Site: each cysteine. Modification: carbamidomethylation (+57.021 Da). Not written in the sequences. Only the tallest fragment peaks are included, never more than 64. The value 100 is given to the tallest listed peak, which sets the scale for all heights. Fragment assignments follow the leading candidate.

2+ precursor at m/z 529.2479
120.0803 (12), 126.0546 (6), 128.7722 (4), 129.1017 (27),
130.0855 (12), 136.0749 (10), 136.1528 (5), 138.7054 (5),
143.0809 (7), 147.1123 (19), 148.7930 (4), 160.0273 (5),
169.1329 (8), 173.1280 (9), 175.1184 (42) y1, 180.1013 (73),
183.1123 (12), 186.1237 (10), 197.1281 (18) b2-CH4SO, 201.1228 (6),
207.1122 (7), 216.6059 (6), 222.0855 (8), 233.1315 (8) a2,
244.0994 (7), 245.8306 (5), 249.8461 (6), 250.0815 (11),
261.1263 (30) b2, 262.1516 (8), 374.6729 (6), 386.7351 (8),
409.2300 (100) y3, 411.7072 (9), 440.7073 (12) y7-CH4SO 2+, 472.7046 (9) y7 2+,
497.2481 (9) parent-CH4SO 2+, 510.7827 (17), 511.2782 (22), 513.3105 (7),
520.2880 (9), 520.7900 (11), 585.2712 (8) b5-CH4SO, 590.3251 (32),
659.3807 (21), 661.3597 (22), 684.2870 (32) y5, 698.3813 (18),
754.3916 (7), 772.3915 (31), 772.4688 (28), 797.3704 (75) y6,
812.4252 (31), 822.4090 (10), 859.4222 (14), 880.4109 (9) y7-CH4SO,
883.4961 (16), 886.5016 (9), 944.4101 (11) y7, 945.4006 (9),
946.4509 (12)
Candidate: IM[+15.9949]LCDPHR [almost certain]
Formula: C43H72N14O13S2
Monoisotopic mass: 1056.4845 Da
Explained intensity: 36%
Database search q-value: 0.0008
From protein: UDP-N-acetylglucosamine 1-carboxyvinyltransferase (murA, A5FNP8)
Location: 362-369

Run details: Species sampled: Flavobacterium johnsoniae UW101. Experimental condition: strain: UW101; extract: SDS-PAGE gel bands, trypsin digest. The sample was digested using trypsin. The mass spectrometer used for acquisition was Orbitrap Fusion Lumos.